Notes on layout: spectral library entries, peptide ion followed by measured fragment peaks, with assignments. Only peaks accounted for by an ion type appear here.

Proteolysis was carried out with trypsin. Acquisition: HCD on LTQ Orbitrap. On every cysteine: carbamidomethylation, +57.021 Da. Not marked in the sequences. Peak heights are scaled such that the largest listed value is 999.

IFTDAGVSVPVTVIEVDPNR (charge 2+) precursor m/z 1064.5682
- 120.080   22 imm. F
- 228.134   18 internal AGV
- 233.165   38 a2
- 261.159   43 b2
- 315.167   20 internal AGVS
- 343.160   31 internal DAGV
- 364.151   25 internal FTD
- 386.214   369 y3
- 426.200   27 internal VDPN
- 435.187   63 internal FTDA
- 459.228   19 b4-H2O
- 477.233   38 b4
- 501.244   59 y4
- 548.270   34 b5
- 587.283   37 b6-H2O
- 600.307   30 y5
- 605.292   49 b6
- 676.364   44 a7
- 686.351   47 b7-H2O
- 704.361   58 b7
- 729.354   61 y6
- 773.381   129 b8-H2O
- 791.390   34 b8
- 842.437   57 y7
- 872.448   54 b9-H2O
- 890.460   24 b9
- 941.500   23 y8
- 1042.548   44 y9
- 1238.672   999 y11
- 1337.743   111 y12
- 1424.770   366 y13
- 1523.820   55 y14
- 1580.863   101 y15
- 1651.920   22 y16
Match probability: 99%

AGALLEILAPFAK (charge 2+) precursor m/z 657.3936
- 120.080   79 imm. F
- 129.066   71 b2
- 129.102   85 y1-H2O
- 130.085   43 y1-NH3
- 147.112   48 y1
- 199.179   108 internal LL-CO
- 200.103   474 b3
- 215.139   60 internal LE-CO
- 218.150   99 y2
- 227.175   67 internal LL
- 242.149   114 internal GAL
- 243.134   90 internal LE
- 285.192   348 a4
- 313.187   450 b4
- 316.166   130 internal APF
- 355.233   91 internal GALL
- 356.218   74 internal LLE
- 365.218   60 y3
- 387.202   62 internal APFA
- 398.277   196 a5
- 426.270   193 b5
- 462.271   999 y4
- 533.309   581 y5
- 555.314   208 b6
- 646.391   479 y6
- 668.392   103 b7
- 759.477   475 y7
- 870.500   94 y8-H2O
- 888.519   898 y8
- 1001.601   630 y9
- 1114.679   85 y10
Match probability: 99%

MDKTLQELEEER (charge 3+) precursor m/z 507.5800
- 175.119   403 y1
- 304.162   347 y2
- 433.204   416 y3
- 457.714   76 y7-H2O^2+
- 544.236   158 y4-H2O
- 562.246   999 y4
- 637.833   117 y10^2+
- 675.329   583 y5
- 686.338   107 y11-H2O^2+
- 695.345   244 y11^2+
- 717.361   89 b6
- 786.355   97 y6-H2O
- 804.371   486 y6
- 846.402   171 b7
- 915.405   118 y7-NH3
- 932.428   151 y7
- 1045.508   148 y8
- 1146.555   173 y9
Match probability: 99%